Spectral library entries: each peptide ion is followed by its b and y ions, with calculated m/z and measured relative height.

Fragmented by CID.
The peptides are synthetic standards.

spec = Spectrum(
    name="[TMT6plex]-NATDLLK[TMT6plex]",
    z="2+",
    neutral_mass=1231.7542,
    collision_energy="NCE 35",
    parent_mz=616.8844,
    data={602.444: (999, "y3"), 631.325: (925, "b4"), 376.276: (333, "y1"), 889.556: (240, "y6"), 818.518: (231, "y5"), 744.409: (204, "b5"), 344.213: (194, "b1"), 857.493: (194, "b6"), 489.360: (185, "y2"), 415.250: (176, "b2"), 717.471: (157, "y4"), 516.298: (148, "b3"), 359.239: (28, "y4²⁺"), 445.281: (9, "y6²⁺")}
)

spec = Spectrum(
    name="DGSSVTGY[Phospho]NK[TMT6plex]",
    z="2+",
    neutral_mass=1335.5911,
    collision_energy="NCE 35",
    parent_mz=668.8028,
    data={891.417: (999, "y5"), 790.370: (509, "y4"), 446.188: (210, "b5"), 490.319: (200, "y2"), 376.276: (130, "y1"), 733.348: (130, "y3"), 547.236: (120, "b6"), 611.289: (120, "y9²⁺"), 539.263: (100, "y7²⁺"), 495.747: (90, "y6²⁺"), 604.257: (70, "b7"), 847.287: (60, "b8"), 961.330: (50, "b9"), 582.779: (40, "y8²⁺"), 990.486: (40, "y6"), 260.088: (20, "b3"), 347.120: (20, "b4")}
)

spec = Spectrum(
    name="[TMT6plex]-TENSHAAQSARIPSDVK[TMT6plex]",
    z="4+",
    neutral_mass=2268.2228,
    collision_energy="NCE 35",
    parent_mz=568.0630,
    data={700.907: (999, "y11²⁺"), 736.425: (809, "y12²⁺"), 399.701: (390, "b5²⁺"), 435.219: (380, "b6²⁺"), 598.969: (370, "b15³⁺"), 601.359: (330, "y9²⁺"), 665.388: (310, "y10²⁺"), 470.738: (300, "b7²⁺"), 475.344: (270, "y2"), 661.335: (220, "b4"), 534.767: (210, "b8²⁺"), 536.972: (200, "y13³⁺"), 376.276: (130, "y1"), 560.627: (120, "b14³⁺"), 461.571: (110, "b11³⁺"), 774.456: (100, "y5"), 631.992: (80, "b16³⁺"), 574.303: (70, "b3"), 460.260: (60, "b2"), 499.265: (60, "b12³⁺"), 522.324: (50, "y7²⁺"), 557.843: (50, "y8²⁺"), 647.011: (50, "y16³⁺"), 691.852: (50, "b11²⁺"), 748.394: (50, "b12²⁺"), 798.394: (50, "b5"), 491.286: (40, "y12³⁺"), 531.616: (40, "b13³⁺"), 578.283: (40, "b9²⁺"), 590.371: (40, "y3"), 613.802: (40, "b10²⁺"), 387.732: (30, "y5²⁺"), 444.274: (30, "y6²⁺"), 467.607: (30, "y11³⁺"), 603.997: (30, "y15³⁺"), 677.403: (30, "y4"), 897.950: (30, "b15²⁺"), 887.540: (20, "y6"), 331.218: (10, "b1"), 401.242: (10, "y9³⁺"), 443.928: (10, "y10³⁺"), 804.955: (10, "y13²⁺")}
)

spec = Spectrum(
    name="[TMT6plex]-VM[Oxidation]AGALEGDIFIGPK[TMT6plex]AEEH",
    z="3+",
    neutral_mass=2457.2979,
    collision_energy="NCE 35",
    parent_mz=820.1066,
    data={996.531: (999, "y7"), 1152.121: (949, "b18²⁺"), 1089.545: (729, "b9"), 498.769: (629, "y7²⁺"), 788.454: (519, "b6"), 939.510: (480, "y6"), 675.370: (460, "b5"), 1087.600: (370, "b17²⁺"), 685.388: (310, "y10²⁺"), 1109.615: (300, "y8"), 1202.629: (270, "b10"), 771.412: (250, "y12²⁺"), 470.258: (240, "y6²⁺"), 628.845: (240, "y9²⁺"), 555.311: (220, "y8²⁺"), 987.560: (210, "b15²⁺"), 1256.684: (170, "y9"), 1023.079: (150, "b16²⁺"), 1349.697: (150, "b11"), 917.496: (140, "b7"), 1462.781: (120, "b12"), 742.901: (100, "y11²⁺"), 956.504: (100, "y16²⁺"), 842.457: (90, "y5"), 892.475: (90, "y14²⁺"), 1065.541: (90, "y18²⁺"), 604.333: (60, "b4"), 285.119: (50, "y2"), 329.239: (50, "b1"), 476.274: (50, "b2"), 485.199: (50, "y4"), 547.311: (50, "b3"), 974.518: (50, "b8"), 1519.803: (50, "b13"), 927.994: (40, "y15²⁺"), 1484.795: (40, "y11"), 835.933: (30, "y13²⁺"), 414.162: (20, "y3"), 421.732: (20, "y5²⁺"), 992.023: (20, "y17²⁺"), 243.103: (10, "y4²⁺"), 1541.816: (10, "y12")}
)

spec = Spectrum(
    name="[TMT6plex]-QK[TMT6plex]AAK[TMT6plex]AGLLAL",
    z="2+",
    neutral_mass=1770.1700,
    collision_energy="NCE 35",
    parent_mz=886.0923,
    data={785.026: (999, "b9²⁺"), 728.484: (709, "b8²⁺"), 820.545: (509, "b10²⁺"), 671.942: (240, "b7²⁺"), 643.432: (160, "b6²⁺"), 607.913: (130, "b5²⁺"), 786.524: (80, "b3"), 715.487: (60, "b2"), 707.482: (40, "y10²⁺"), 857.561: (40, "b4"), 1056.698: (40, "y9"), 1413.956: (40, "y10"), 914.624: (30, "y7"), 985.661: (30, "y8"), 358.229: (20, "b1"), 1214.819: (10, "b5"), 1285.856: (10, "b6")}
)

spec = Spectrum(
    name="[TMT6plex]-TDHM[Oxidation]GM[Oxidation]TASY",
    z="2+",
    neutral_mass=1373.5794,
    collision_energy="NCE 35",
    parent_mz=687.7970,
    data={597.260: (999, "b9²⁺"), 588.233: (250, "y5"), 553.744: (180, "b8²⁺"), 583.304: (90, "b3"), 518.225: (60, "b7²⁺"), 467.702: (50, "b6²⁺"), 446.245: (30, "b2"), 730.339: (30, "b4"), 522.692: (20, "y9²⁺"), 645.255: (20, "y6"), 792.290: (20, "y7"), 934.396: (20, "b6"), 269.113: (10, "y2"), 394.184: (10, "b5²⁺"), 929.349: (10, "y8")}
)

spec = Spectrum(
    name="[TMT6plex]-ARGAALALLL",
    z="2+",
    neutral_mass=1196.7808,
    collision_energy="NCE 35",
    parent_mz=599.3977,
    data={477.308: (999, "b8²⁺"), 533.850: (899, "b9²⁺"), 953.609: (310, "b8"), 420.766: (210, "b7²⁺"), 542.391: (180, "y5"), 840.525: (140, "b7"), 585.367: (90, "b4"), 514.330: (80, "b3"), 245.186: (50, "y2"), 385.248: (50, "b6²⁺"), 769.488: (50, "b6"), 301.207: (30, "b1"), 457.308: (30, "b2"), 429.307: (20, "y4"), 449.298: (20, "y9²⁺"), 656.404: (20, "b5"), 1066.693: (20, "b9"), 328.706: (10, "b5²⁺"), 741.487: (10, "y8"), 897.588: (10, "y9")}
)

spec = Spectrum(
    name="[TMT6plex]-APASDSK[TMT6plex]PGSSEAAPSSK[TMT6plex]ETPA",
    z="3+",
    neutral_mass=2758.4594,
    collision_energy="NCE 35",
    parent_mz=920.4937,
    data={857.954: (999, "b14²⁺"), 1045.573: (679, "y8"), 1230.137: (589, "y21²⁺"), 822.918: (410, "y15²⁺"), 1045.062: (360, "y17²⁺"), 786.917: (330, "b12²⁺"), 671.356: (320, "b5"), 1116.610: (170, "y9"), 558.327: (150, "b7²⁺"), 1187.647: (110, "y10"), 758.388: (100, "b6"), 1115.646: (100, "b7"), 1644.828: (100, "y15"), 301.207: (90, "b1"), 861.488: (80, "y6"), 1001.547: (80, "y16²⁺"), 523.290: (50, "y8²⁺"), 678.880: (50, "b10²⁺"), 722.396: (50, "b11²⁺"), 1287.187: (40, "b20²⁺"), 745.880: (30, "y13²⁺"), 906.481: (30, "b15²⁺"), 948.520: (30, "y7"), 1102.576: (30, "y18²⁺"), 1146.092: (30, "y19²⁺"), 1181.611: (30, "y20²⁺"), 1236.663: (30, "b19²⁺"), 469.297: (20, "b3"), 556.329: (20, "b4"), 606.853: (20, "b8²⁺"), 635.364: (20, "b9²⁺"), 658.848: (20, "y11²⁺"), 774.456: (20, "y5"), 949.997: (20, "b16²⁺"), 1316.690: (20, "y11"), 1403.722: (20, "y12"), 1714.901: (20, "b14"), 417.198: (10, "y4"), 594.327: (10, "y10²⁺"), 702.364: (10, "y12²⁺"), 1212.699: (10, "b8"), 1269.720: (10, "b9"), 1490.754: (10, "y13"), 1643.864: (10, "b13")}
)